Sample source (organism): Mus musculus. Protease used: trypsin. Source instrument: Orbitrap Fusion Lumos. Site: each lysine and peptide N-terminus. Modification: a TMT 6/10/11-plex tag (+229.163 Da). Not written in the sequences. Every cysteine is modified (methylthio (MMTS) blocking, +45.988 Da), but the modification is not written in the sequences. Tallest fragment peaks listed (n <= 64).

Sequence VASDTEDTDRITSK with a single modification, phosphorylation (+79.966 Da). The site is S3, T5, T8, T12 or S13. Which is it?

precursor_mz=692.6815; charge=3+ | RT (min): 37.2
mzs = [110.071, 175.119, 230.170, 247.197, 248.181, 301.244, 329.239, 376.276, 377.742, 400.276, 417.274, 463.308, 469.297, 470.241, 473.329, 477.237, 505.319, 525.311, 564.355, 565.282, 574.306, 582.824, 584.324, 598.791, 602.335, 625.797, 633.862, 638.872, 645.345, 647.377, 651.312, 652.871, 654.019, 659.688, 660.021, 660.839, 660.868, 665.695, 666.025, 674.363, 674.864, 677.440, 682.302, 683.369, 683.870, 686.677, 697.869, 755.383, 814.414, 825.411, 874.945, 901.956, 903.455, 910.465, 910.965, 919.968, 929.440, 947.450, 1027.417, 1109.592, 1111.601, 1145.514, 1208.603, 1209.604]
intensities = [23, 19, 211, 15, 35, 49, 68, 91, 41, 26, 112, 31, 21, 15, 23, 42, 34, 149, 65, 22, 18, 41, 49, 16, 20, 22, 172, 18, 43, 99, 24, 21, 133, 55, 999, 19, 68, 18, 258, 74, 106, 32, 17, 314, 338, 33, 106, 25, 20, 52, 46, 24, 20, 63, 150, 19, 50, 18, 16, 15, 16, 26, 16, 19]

For b4 at 682.302, y10^2+ at 697.869 and y11^2+ at 755.383, S3 gives a match and placement on T5 gives none. Take y7^2+ at 525.311, y8^2+ at 582.824 and y10^2+ at 697.869: this evidence fits S3 and not T8. Evidence: y5^2+ at 417.274, y7^2+ at 525.311 and y10^2+ at 697.869. Fits S3. Does not fit T12. Localized to S3: VAS(ph)DTEDTDRITSK.

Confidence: almost certain
Explained peaks:
230.170	intact tag
301.244	a1
329.239	b1
376.276	y1
400.276	b2
417.274	y5^2+
463.308	y2
469.297	b3-98
525.311	y7^2+
564.355	y3
574.306	y8-17^2+
582.824	y8^2+
584.324	b4-98
651.312	b10-98^2+
660.021	p-98^3+
677.440	y4
682.302	b4
686.677	p-18^3+
697.869	y10^2+
755.383	y11^2+
814.414	b6-98
825.411	y13-98^2+
929.440	b7-98
1027.417	b7
1145.514	b9-98